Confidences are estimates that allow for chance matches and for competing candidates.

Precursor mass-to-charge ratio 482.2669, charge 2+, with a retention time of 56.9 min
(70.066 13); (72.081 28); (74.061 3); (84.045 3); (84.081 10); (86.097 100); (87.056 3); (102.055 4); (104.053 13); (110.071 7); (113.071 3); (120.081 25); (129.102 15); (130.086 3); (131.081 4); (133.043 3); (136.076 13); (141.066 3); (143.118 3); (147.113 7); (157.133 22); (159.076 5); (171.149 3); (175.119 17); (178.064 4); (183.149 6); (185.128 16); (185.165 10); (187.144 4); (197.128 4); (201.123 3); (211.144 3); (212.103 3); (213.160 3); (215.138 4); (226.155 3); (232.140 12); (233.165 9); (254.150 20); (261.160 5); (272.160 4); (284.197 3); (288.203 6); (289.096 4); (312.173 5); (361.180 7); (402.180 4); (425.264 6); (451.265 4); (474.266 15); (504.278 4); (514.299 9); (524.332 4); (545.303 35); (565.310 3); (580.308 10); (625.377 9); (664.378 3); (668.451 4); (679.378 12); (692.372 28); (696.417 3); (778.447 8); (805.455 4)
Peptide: GTLFAIEGR
Chance of being right: 0.99
Other contenders: -
Molecular formula: C43H70N12O13 | Calculated mass: 962.5185 Da | Matched intensity: 58% | Cleavages seen: 7 of 8 | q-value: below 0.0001 | Observed mass: 962.519 Da | Residues whose order the peaks leave open: G1-T2
Labelled peaks: T immonium = 74.061 | E-H2O immonium = 84.045 | L/I immonium = 86.097 | E immonium = 102.055 | F immonium = 120.081 | a2 = 131.081 | b2-H2O = 141.066 | internal AI-CO = 157.133 | b2 = 159.076 | y1 = 175.119 | internal AI = 185.128 | internal TL-CO = 187.144 | internal TL-H2O = 197.128 | internal TL = 215.138 | y2 = 232.140 | internal LF-CO = 233.165 | b3-H2O = 254.150 | internal LF = 261.160 | b3 = 272.160 | y3 = 361.180 | y4 = 474.266 | y5 = 545.303 | y6 = 692.372 | y7 = 805.455
Looks chimeric with: C[Carbamidomethyl]QLVNMATVLHR (3+), giving b2 = 289.096 | b3 = 402.180 | y3 = 425.264 | y4 = 524.332 | y5 = 625.377 | y6 = 696.417

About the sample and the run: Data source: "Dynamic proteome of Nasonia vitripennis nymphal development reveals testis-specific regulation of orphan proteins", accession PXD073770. Sample: Nasonia vitripennis. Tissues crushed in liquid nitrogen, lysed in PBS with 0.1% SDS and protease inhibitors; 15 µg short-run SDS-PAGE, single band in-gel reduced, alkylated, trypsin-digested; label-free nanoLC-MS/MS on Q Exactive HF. Proteins were subjected to digestion with trypsin. These spectra were measured on Q Exactive HF.